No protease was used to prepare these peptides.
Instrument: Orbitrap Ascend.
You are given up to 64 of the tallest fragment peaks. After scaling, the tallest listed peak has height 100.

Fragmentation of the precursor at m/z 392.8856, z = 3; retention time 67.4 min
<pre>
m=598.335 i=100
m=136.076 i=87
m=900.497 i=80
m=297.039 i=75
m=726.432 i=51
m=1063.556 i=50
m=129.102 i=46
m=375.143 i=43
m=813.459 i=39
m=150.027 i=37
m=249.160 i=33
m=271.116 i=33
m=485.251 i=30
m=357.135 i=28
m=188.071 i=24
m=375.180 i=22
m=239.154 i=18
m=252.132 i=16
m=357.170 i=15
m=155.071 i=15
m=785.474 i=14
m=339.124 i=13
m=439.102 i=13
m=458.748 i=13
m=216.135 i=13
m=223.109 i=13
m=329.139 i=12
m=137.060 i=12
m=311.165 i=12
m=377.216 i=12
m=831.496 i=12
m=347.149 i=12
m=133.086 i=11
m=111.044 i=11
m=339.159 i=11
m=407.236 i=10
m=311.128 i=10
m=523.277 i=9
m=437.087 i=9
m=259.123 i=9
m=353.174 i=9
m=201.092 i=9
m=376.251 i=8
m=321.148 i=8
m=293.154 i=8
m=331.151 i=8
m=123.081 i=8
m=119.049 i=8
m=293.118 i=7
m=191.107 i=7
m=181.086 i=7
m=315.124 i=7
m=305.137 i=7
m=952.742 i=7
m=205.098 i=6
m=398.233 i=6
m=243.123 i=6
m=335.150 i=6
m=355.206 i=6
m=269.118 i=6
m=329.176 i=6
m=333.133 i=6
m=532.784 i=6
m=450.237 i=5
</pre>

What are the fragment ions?
ion	m/z
y3 +YRF	485.251
y4 +L	598.335
y5 +K	726.432
y6 +S	813.459
y6++	407.236
y7 +S	900.497
y8 +Y	1063.556
y5-NH3++	355.206
y6-H2O++	398.233
y8-H2O++	523.277
a2	249.160
internal SK	216.135
imm(Y)	136.076

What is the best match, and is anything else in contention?
LYSSKLYRF
Reliability: high

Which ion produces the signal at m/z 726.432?
For m/z 726.432, the assignment is y5: the last 5 residues (KLYRF), charge 1+.